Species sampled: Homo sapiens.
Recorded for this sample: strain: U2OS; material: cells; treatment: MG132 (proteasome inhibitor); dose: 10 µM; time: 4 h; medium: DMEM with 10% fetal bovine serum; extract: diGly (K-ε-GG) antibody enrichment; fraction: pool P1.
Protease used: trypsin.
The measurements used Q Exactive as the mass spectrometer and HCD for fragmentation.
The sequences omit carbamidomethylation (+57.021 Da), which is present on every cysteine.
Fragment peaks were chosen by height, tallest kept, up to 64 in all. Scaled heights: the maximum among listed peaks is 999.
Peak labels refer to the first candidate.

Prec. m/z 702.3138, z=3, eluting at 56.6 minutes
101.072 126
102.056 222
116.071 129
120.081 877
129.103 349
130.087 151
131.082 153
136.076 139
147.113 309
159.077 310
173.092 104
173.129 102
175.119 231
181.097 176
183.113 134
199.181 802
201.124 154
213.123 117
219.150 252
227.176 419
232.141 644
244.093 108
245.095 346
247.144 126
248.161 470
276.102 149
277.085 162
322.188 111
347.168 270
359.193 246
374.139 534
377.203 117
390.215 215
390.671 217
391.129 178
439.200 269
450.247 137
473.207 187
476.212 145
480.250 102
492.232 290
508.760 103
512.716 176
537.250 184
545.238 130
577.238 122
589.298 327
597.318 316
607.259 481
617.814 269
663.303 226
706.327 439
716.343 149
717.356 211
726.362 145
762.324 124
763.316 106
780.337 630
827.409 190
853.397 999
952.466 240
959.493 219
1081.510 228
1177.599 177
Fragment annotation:
101.072 Q immonium
102.056 E immonium
116.071 y2-NH3^2
120.081 F immonium
129.103 y1-H2O
130.087 y1-NH3
147.113 y1
219.150 int(VF-CO)
244.093 int(QD)
245.095 int(PM(+15.99))
247.144 int(VF)
248.161 y2
276.102 int(M(+15.99)Q)
277.085 int(M(+15.99)E)
359.193 y3-H2O
374.139 int(PM(+15.99)E)
377.203 y3
390.215 b2
390.671 b5^2
391.129 int(M(+15.99)QD)
439.200 b6^2
473.207 int(PM(+15.99)EV)
492.232 y4
512.716 b7^2
537.250 b3
577.238 b8^2
607.259 y5
663.303 y11^2
706.327 y6
716.343 b5-CH4SO
762.324 b5-H2O
763.316 b5-NH3
780.337 b5
853.397 y7
952.466 y8
1081.510 y9
Shortlist:
1. K(+114.04)FM(+15.99)QDPM(+15.99)EVFVDDETK: firm, 99%
Modified residues: a diglycine remnant of ubiquitin on K1, oxidation on M3 and oxidation on M7 | Monoisotopic mass: 2103.9129 Da | Error: +3.2 ppm | Backbone bonds with an ion: 13 of 15 | Taxon: Homo sapiens | Measured neutral mass: 2103.920 Da | Residues whose order the peaks leave open: K1-F2, Q4-D5